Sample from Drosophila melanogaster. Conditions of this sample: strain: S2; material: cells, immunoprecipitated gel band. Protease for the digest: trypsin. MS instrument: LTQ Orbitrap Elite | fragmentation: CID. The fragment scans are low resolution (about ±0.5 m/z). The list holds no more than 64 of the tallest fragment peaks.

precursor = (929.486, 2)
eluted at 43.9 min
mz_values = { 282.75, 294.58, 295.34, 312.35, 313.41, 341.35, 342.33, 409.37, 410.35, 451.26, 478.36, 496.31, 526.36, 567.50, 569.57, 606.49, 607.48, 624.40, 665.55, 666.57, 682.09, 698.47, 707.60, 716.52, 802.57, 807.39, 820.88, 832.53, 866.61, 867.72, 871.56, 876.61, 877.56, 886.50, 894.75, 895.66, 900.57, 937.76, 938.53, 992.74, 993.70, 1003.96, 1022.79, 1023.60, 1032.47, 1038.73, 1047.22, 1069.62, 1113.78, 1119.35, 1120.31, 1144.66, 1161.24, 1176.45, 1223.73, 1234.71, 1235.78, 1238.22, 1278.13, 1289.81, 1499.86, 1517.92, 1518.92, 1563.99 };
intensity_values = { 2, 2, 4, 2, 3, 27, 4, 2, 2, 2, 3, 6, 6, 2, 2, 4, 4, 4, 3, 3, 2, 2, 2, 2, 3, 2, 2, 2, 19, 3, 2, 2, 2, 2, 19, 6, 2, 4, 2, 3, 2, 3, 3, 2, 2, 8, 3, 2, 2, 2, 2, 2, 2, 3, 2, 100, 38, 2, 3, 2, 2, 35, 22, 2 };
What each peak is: y12 1234.71, y12+i 1235.78, b14 1517.92, y3 341.35, b14+i 1518.92, y8 866.61, y10 1038.73, b4 496.31, b2 295.34, b5-H2O 606.49, b5 624.40, y9 937.76, b4-H2O 478.36, y8+i 867.72, b7-H2O 802.57, b9 992.74, y15 1563.99, b3 409.37, y14-H2O²⁺ 716.52, b12 1289.81, y6 698.47, b14-H2O 1499.86
Candidate peptides:
* FFNSKPVTAPAELDPPK (prob. 99%)
Modified residues: none | Chemical formula: C87H132N20O25 | Theoretical neutral mass: 1856.9672 Da | Intensity explained: 71% | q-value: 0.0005 | Source protein: Period circadian protein (per, P07663) | Residues: 626-642 | Species: Drosophila melanogaster | Residues whose order the peaks leave open: P6-V7, P10-A11, L13-D14, P15-K17